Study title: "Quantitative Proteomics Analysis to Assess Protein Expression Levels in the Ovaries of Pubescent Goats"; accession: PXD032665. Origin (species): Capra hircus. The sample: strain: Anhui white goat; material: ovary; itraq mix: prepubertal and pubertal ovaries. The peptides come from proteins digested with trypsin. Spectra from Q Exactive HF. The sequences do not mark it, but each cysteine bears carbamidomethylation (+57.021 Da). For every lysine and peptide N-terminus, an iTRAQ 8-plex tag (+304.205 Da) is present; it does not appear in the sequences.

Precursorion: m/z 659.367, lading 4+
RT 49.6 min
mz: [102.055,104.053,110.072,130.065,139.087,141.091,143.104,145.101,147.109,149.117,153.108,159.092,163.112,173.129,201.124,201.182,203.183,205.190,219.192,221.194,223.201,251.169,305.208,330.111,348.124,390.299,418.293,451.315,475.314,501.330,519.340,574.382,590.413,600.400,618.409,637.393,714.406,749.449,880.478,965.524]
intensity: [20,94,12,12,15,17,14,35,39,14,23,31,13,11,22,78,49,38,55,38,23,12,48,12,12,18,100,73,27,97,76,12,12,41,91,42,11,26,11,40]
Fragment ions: 102.055 [imm. E]; 104.053 [imm. M]; 159.092 [imm. W]; 173.129 [TV-CO internal]; 201.124 [TV internal]; 305.208 [tag ion]; 390.299 [a1]; 418.293 [b1]; 451.315 [y1]; 501.330 [b2-H2O]; 519.340 [b2]; 590.413 [a3]; 600.400 [b3-H2O]; 618.409 [b3]; 637.393 [y2]; 714.406 [y6++]; 749.449 [b4]; 880.478 [y4]; 965.524 [b6]
Candidate peptides: {"LTVMTDLEDKNEWK": "99%"}
Elemental formula: C96[13C]21H192N27[15N]3O35S
Explained intensity: 61%
Bond coverage: 9 of 13
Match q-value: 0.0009
Precursor neutral mass: 2633.439 Da
Residues whose order the peaks leave open: T5-D6, L7-E8, D9-K10, N11-E12